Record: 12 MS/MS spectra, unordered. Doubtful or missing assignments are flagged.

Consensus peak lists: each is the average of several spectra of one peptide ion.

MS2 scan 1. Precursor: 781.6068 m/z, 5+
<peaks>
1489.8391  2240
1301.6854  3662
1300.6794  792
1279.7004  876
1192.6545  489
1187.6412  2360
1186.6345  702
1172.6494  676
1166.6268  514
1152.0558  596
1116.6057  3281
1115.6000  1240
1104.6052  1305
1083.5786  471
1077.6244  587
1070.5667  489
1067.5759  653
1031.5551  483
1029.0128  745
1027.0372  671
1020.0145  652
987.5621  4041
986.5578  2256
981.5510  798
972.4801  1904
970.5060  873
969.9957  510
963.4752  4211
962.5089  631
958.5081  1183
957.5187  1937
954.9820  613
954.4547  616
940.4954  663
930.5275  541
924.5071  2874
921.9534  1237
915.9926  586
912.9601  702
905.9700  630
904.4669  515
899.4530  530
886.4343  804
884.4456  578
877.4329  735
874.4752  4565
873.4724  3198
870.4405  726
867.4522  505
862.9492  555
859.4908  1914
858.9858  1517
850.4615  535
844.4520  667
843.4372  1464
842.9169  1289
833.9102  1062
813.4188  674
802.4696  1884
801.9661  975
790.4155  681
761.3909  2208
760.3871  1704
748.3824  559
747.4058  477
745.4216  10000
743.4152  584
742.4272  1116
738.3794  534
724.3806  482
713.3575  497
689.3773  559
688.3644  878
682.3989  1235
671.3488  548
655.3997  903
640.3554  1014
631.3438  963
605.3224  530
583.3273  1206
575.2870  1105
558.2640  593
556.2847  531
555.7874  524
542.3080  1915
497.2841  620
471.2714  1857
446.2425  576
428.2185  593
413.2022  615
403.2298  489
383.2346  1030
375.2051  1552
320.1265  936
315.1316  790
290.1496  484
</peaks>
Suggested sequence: GTTPQEEIKHALSEYSATIMNIPLSDFKDVQSLIK
Est. probability: 90%
Annotation: y7 802.4696, y9 1077.6244, y10 1192.6545, y11 1279.7004, y11^2 640.3554, y13 1489.8391, y13^2 745.4216, y13^3 497.2841, y14^2 801.9661, y15^2 858.9858, y16^2 924.5071, y18^2 1031.5551, b14^2 761.3909, b15^2 842.9169, b16^2 886.4343, b17^2 921.9534, b18^2 972.4801, b19^2 1029.0128, y11-18^2 631.3438, y15-17^2 850.4615, y16-17^2 915.9926, b15-18^2 833.9102, b16-18^2 877.4329, b17-18^2 912.9601, b18-18^2 963.4752, b19-18^2 1020.0145, PLSD internal 413.2022, TTPQ internal 428.2185, PLSDFK internal 688.3644, PLSDFK internal 13C 689.3773, y15^2 13C 859.4908

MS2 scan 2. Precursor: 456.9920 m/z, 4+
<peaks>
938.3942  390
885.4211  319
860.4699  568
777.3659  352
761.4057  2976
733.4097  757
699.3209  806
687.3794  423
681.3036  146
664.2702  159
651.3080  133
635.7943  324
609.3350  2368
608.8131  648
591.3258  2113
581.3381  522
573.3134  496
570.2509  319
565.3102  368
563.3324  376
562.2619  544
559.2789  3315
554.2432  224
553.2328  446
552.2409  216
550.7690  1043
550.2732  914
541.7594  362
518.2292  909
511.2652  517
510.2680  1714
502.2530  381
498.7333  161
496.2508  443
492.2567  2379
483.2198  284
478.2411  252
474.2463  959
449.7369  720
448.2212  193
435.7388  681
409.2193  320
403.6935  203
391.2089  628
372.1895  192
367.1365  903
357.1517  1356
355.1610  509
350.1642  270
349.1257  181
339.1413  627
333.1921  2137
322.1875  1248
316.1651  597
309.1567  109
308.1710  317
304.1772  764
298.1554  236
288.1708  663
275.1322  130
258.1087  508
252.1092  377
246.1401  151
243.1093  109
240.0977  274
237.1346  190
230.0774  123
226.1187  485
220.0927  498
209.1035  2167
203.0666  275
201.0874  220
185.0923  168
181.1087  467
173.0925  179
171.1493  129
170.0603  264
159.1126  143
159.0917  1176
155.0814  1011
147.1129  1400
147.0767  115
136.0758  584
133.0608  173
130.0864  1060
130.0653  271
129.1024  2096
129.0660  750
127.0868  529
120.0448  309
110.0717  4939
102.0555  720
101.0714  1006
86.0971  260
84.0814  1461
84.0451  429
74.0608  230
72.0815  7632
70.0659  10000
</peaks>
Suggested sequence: HAISTVVPSRPVSHHSN
Est. probability: 99%
Annotation: y1 133.0608, y2 220.0927, y3 357.1517, y7 777.3659, y10^2 559.2789, y11^2 608.8131, b2 209.1035, b3 322.1875, b4 409.2193, b5 510.2680, b6 609.3350, y2-17 203.0666, y3-18 339.1413, y10-18^2 550.2732, y10-17^2 550.7690, b3-18 304.1772, b4-18 391.2089, b5-18 492.2567, b6-18 591.3258, a2 181.1087, a6 581.3381, PS internal 185.0923, imm P 70.0659, imm V 72.0815, imm T 74.0608, imm L/I 86.0971, imm H 110.0717, b5 13C 511.2652

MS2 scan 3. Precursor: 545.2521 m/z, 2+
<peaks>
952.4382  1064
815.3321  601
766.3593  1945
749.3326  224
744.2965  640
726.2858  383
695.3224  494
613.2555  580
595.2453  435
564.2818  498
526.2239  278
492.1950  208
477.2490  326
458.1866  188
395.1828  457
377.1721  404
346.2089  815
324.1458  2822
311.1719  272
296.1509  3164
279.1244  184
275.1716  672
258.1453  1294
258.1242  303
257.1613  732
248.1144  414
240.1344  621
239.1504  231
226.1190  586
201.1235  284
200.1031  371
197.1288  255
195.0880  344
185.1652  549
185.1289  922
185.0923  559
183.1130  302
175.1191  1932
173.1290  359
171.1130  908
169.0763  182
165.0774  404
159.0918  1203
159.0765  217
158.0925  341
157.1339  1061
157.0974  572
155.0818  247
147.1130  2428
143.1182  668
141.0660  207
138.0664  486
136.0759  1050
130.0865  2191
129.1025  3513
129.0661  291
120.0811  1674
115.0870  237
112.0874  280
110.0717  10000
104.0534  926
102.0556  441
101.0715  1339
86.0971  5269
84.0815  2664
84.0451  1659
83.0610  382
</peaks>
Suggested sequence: HWAMSMAQK
Est. probability: 99%
Annotation: y1 147.1130, y2 275.1716, y3 346.2089, y4 477.2490, y5 564.2818, y6 695.3224, y7 766.3593, y8 952.4382, b2 324.1458, b3 395.1828, b4 526.2239, b5 613.2555, b6 744.2965, b7 815.3321, y1-18 129.1025, y1-17 130.0865, y2-18 257.1613, y2-17 258.1453, y7-17 749.3326, b3-18 377.1721, b5-18 595.2453, b6-18 726.2858, a2 296.1509, AQ internal 200.1031, WA internal 258.1242, imm Q-17 84.0451, imm K-17 84.0815, imm Q 101.0715, imm M 104.0534, imm H 110.0717, imm W 159.0918

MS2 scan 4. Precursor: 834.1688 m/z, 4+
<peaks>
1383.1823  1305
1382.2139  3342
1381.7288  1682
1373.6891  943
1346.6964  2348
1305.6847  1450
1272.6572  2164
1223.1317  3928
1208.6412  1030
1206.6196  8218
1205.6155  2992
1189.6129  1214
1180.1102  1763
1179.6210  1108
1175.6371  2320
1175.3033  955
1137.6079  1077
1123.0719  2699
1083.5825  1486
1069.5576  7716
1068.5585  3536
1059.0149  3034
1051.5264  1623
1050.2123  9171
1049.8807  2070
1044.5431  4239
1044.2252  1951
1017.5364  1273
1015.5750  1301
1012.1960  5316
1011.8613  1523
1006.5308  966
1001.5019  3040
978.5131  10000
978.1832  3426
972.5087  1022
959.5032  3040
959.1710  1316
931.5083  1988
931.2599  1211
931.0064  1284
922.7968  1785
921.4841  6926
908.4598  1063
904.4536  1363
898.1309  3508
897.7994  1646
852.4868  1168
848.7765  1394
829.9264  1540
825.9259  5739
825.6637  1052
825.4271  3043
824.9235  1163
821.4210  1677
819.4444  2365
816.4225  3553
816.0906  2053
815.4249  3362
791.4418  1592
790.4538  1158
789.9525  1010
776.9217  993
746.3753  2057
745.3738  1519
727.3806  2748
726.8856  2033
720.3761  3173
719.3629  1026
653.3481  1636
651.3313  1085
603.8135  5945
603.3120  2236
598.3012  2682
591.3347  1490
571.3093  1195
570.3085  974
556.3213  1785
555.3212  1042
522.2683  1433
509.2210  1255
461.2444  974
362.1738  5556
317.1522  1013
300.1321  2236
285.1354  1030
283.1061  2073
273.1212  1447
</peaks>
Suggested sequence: GQN(deam)TGIAFVSLKDWADRPGEENKVEAITMR
Est. probability: 99%
Annotation: y5 591.3347, y6 720.3761, y7 819.4444, y14^2 815.4249, y16^2 908.4598, y17^2 1001.5019, y18^2 1059.0149, y19^2 1123.0719, y20^2 1179.6210, y21^2 1223.1317, y22^2 1272.6572, y22^3 848.7765, y23^3 897.7994, y24^2 1381.7288, y24^3 921.4841, y25^3 959.1710, y26^3 978.1832, y27^3 1011.8613, y28^3 1050.2123, b18^3 653.3481, y9-17 1044.5431, y11-18^2 651.3313, b3-18 283.1061, a3 273.1212, prec-17^4 829.9264, y23^3 13C 898.1309, y25^3 13C 959.5032, y26^3 13C 978.5131, y27^3 13C 1012.1960, y20^2 13C 1180.1102, y24^2 13C 1382.2139

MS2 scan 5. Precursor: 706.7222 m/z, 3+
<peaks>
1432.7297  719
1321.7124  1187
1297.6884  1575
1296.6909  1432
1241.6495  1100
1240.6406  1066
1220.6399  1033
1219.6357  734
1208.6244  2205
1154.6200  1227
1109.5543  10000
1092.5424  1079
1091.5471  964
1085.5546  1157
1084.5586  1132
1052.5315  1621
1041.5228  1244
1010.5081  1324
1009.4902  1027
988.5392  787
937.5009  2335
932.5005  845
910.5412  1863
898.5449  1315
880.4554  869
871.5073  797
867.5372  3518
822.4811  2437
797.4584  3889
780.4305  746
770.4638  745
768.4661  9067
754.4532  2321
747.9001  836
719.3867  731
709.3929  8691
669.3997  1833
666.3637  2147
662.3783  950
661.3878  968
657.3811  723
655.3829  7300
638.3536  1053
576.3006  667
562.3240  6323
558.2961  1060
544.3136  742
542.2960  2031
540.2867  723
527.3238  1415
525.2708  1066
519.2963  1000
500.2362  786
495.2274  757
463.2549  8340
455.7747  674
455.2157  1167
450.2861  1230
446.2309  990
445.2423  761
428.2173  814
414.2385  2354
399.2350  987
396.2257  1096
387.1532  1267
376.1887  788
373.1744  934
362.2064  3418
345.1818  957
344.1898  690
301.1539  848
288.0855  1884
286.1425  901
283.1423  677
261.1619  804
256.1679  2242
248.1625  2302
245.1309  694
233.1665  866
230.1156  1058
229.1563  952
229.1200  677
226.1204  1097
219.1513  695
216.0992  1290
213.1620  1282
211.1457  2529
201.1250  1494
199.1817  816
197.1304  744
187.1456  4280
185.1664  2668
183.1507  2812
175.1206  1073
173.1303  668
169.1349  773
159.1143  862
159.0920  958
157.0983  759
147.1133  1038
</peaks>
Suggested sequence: GVSGILAAVAAGMTITRSGVMR
Est. probability: 90%
Annotation: y1 175.1206, y11 1208.6244, b2 157.0983, b4 301.1539, b5 414.2385, b6 527.3238, b8 669.3997, b9 768.4661, b11 910.5412, y6-18^2 344.1898, b3-18 226.1204, b4-18 283.1423, b5-18 396.2257

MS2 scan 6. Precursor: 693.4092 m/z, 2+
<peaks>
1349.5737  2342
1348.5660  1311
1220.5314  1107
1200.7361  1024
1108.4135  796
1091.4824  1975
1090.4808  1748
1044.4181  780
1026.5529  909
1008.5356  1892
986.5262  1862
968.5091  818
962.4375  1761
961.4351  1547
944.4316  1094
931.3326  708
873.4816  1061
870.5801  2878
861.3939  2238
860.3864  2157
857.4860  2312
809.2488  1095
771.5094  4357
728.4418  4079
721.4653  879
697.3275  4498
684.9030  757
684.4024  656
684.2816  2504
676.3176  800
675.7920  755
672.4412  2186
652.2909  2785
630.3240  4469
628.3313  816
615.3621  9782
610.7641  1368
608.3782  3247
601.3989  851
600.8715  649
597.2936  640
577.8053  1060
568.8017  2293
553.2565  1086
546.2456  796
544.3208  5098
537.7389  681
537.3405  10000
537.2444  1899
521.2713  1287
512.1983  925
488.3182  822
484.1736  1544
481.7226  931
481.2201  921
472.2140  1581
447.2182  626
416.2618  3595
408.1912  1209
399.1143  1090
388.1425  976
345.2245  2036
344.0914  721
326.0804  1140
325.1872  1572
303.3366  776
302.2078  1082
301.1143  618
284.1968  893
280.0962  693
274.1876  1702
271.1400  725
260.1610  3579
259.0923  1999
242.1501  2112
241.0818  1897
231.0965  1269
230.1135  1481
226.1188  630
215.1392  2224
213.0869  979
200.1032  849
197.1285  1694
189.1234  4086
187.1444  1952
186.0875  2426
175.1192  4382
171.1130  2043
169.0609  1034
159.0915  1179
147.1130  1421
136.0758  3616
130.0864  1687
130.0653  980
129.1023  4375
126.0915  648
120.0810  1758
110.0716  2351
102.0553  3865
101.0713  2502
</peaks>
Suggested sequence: GQSDKVVAIIVTR
Est. probability: 90%
Annotation: y1 175.1192, y4 488.3182, y5 601.3989, y6 672.4412, y7 771.5094, y8 870.5801, y11 1200.7361, y11^2 600.8715, b2 186.0875, b4 388.1425, b2-17 169.0609, b6-18 597.2936, prec-18^2 684.4024, prec-17^2 684.9030, imm Q 101.0713

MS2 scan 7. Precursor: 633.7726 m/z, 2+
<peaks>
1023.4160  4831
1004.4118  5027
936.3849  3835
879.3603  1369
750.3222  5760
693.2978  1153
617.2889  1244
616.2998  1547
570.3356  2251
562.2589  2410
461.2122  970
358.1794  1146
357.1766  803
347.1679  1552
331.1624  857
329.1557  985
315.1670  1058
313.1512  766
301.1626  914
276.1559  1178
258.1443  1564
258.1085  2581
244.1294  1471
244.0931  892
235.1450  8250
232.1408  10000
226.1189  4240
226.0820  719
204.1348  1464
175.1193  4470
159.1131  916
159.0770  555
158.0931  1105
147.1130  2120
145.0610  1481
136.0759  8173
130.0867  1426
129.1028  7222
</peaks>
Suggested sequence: GSVSGEGMTNN(deam)GR
Est. probability: 98%
Annotation: y1 175.1193, y2 232.1408, y3 347.1679, y4 461.2122, y5 562.2589, y6 693.2978, y7 750.3222, y8 879.3603, y9 936.3849, y10 1023.4160, b2 145.0610, b3 244.1294, b4 331.1624, y1-17 158.0931, y3-18 329.1557, b3-18 226.1189, b4-18 313.1512, GEG-18 internal 226.0820, GEG internal 244.0931

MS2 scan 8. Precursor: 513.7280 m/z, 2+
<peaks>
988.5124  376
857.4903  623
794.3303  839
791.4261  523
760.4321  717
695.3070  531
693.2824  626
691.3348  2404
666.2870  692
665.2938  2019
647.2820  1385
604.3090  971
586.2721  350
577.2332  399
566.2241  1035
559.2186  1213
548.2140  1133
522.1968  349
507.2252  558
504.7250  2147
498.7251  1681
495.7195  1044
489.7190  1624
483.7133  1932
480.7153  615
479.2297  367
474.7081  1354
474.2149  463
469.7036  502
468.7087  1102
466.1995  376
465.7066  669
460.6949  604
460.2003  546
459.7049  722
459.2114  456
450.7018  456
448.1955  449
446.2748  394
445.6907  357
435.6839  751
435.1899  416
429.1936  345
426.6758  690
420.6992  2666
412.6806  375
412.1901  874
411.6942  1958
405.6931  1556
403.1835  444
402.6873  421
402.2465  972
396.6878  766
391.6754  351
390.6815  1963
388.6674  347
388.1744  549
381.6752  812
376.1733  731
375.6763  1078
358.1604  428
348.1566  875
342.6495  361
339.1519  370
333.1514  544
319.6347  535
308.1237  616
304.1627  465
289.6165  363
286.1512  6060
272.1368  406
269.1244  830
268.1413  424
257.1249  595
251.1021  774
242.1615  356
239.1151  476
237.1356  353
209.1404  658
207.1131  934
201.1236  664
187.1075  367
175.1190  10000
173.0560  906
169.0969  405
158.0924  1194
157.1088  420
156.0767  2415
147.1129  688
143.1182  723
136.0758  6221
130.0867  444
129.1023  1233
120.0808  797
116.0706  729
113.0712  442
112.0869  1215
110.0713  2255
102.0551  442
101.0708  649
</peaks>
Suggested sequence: GN(deam)YSSDLNR
Est. probability: 99%
Annotation: y1 175.1190, y3 402.2465, y5 604.3090, y6 691.3348, b2 173.0560, y1-18 157.1088, y1-17 158.0924, y2-17 272.1368, a3 308.1237, prec-18^2 504.7250, SSDL internal 403.1835, imm R-17 112.0869, imm Y 136.0758

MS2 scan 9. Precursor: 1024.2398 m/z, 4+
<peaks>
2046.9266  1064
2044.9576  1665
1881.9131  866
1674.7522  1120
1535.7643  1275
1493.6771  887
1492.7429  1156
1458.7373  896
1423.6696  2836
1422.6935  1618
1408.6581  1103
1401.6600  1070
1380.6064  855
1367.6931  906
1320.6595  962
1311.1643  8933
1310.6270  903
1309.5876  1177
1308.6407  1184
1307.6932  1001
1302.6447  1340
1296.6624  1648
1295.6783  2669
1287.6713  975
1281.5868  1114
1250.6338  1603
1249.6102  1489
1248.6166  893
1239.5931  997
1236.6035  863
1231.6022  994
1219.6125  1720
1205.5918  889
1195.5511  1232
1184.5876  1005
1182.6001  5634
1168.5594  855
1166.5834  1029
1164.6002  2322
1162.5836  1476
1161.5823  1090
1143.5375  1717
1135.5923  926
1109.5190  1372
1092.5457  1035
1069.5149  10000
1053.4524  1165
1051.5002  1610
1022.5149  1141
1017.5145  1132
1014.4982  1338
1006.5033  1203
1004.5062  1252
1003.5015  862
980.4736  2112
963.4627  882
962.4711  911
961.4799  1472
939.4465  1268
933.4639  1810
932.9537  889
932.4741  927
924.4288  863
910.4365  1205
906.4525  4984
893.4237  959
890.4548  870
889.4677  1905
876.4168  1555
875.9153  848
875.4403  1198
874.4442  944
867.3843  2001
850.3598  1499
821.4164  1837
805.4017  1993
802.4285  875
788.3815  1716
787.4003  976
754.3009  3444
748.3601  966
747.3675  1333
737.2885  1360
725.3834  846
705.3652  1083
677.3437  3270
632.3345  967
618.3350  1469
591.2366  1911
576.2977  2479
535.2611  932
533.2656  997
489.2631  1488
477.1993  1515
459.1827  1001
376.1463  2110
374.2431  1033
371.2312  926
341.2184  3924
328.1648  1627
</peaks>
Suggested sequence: GSIIANMLQEHDNPFTLYPYDTN(deam)YLIYTQTSDLNK
Est. probability: 75%
Competing matches: GSIIAN(deam)MLQEHDNPFTLYPYDTNYLIYTQTSDLNK (confidence 10%); something unlisted (confidence 15%)
These differ only in where the modification sits.
Annotation for the leading candidate: y3 374.2431, y4 489.2631, y5 576.2977, y6 677.3437, y7 805.4017, y8 906.4525, y9 1069.5149, y9^2 535.2611, y10 1182.6001, y11 1295.6783, y12 1458.7373, y13^2 787.4003, b4 371.2312, b13 1423.6696, b17 1881.9131, b18 2044.9576, y7-17 788.3815, y9-18 1051.5002, y10-18 1164.6002, b16-18^2 875.9153, b16-17^2 876.4168, b17-17^2 932.9537, PYD internal 376.1463, PYDT internal 477.1993, b17-17^2 13C 933.4639, y11 13C 1296.6624

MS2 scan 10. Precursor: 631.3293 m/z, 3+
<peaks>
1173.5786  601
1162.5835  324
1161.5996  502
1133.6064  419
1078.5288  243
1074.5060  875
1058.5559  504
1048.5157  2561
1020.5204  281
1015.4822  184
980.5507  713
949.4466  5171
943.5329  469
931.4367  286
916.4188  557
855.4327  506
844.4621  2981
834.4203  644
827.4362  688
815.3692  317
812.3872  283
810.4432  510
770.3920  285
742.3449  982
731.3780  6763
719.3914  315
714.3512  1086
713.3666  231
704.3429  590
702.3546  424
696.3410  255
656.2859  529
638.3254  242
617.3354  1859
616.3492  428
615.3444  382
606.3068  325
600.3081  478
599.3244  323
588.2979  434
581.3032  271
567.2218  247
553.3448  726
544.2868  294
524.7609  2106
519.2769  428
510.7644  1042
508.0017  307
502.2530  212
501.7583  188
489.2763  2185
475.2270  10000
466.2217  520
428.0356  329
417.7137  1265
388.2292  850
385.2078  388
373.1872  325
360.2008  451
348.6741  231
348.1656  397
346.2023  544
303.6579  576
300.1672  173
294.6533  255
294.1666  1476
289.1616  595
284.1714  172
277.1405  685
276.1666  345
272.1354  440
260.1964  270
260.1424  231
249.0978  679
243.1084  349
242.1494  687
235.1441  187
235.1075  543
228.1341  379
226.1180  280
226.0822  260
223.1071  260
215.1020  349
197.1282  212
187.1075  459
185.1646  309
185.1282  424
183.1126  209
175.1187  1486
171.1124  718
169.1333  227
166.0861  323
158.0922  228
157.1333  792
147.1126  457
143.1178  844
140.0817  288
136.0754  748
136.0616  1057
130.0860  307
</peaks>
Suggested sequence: HRPQSLDDVINQTVNR
Est. probability: 99%
Annotation: y1 175.1187, y2 289.1616, y3 388.2292, y4 489.2763, y5 617.3354, y6 731.3780, y7 844.4621, y8 943.5329, y9 1058.5559, y10 1173.5786, b2 294.1666, b4 519.2769, b4^2 260.1424, b5 606.3068, b5^2 303.6579, b6 719.3914, b6^2 360.2008, b7 834.4203, b7^2 417.7137, b8 949.4466, b8^2 475.2270, b9 1048.5157, b9^2 524.7609, b10 1161.5996, b10^2 581.3032, b11^2 638.3254, b12^2 702.3546, y1-17 158.0922, y2-17 272.1354, y5-18 599.3244, y5-17 600.3081, y5-18^2 300.1672, y6-18 713.3666, y6-17 714.3512, y7-17 827.4362, b2-17 277.1405, b3-18^2 187.1075, b4-17 502.2530, b5-18 588.2979, b5-18^2 294.6533, b8-18 931.4367, b8-18^2 466.2217, a9 1020.5204, a10 1133.6064, DV internal 215.1020, PQ internal 226.1180, IN internal 228.1341, NQ internal 243.1084, PQSLDD internal 656.2859, b10 13C 1162.5835

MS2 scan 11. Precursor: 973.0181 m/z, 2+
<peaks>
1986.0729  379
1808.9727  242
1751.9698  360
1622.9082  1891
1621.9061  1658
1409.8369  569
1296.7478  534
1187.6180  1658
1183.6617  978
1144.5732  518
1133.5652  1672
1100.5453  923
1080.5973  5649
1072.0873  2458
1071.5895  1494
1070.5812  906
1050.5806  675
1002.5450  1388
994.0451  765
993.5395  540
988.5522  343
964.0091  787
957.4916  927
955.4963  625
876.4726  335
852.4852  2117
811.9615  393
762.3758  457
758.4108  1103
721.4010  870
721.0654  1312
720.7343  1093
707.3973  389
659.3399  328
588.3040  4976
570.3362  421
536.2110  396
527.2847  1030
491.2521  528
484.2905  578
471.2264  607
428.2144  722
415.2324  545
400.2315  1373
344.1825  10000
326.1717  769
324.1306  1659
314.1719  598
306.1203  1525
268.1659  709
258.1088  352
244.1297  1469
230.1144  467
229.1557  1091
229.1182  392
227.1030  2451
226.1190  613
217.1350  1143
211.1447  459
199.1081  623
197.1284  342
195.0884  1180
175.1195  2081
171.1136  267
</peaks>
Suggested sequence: HGEPDLLLLSYHGIPQR
Est. probability: 99%
Annotation: y1 175.1195, y3 400.2315, y5 570.3362, y6 707.3973, y8 957.4916, y9 1070.5812, y10 1183.6617, y11 1296.7478, y12 1409.8369, y14 1621.9061, b2 195.0884, b3 324.1306, b5 536.2110, b7 762.3758, b9 988.5522, y9-17^2 527.2847, b3-18 306.1203, prec-18^2 964.0091, GIP internal 268.1659, PDL internal 326.1717, y14 13C 1622.9082

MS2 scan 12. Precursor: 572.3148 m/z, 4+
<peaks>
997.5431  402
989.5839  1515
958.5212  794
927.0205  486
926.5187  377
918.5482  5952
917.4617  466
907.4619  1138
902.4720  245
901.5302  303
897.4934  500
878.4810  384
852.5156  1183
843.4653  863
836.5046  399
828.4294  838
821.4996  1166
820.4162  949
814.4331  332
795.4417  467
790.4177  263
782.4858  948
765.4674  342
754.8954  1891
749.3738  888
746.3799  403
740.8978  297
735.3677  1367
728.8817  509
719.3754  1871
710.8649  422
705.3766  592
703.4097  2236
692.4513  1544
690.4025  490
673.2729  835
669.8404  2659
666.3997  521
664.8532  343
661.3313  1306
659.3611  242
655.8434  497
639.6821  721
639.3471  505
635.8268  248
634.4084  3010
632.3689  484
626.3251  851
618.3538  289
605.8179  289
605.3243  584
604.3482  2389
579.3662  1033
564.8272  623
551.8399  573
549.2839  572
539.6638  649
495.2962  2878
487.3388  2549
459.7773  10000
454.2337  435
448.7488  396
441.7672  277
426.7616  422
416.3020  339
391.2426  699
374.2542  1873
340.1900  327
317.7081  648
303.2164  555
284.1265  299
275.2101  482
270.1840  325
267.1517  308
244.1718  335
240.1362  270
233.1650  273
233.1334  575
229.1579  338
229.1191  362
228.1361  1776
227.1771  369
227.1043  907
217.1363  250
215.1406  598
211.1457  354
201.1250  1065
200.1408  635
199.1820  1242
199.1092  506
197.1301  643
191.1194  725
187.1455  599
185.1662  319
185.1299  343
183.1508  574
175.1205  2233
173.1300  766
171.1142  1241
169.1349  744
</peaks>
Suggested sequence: GLVTPVLRDVDTLGM(ox)ADIEKK
Est. probability: 90%
Annotation: y2 275.2101, y5 632.3689, y6 703.4097, y8 907.4619, y8^2 454.2337, y17^2 958.5212, y17^3 639.3471, b2 171.1142, b3 270.1840, b13^2 690.4025, y8-64 843.4653, y17-64^2 926.5187, y17^3 13C 639.6821, y17-64^2 13C 927.0205

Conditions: Organism: Escherichia coli. Fragmentation | HCD.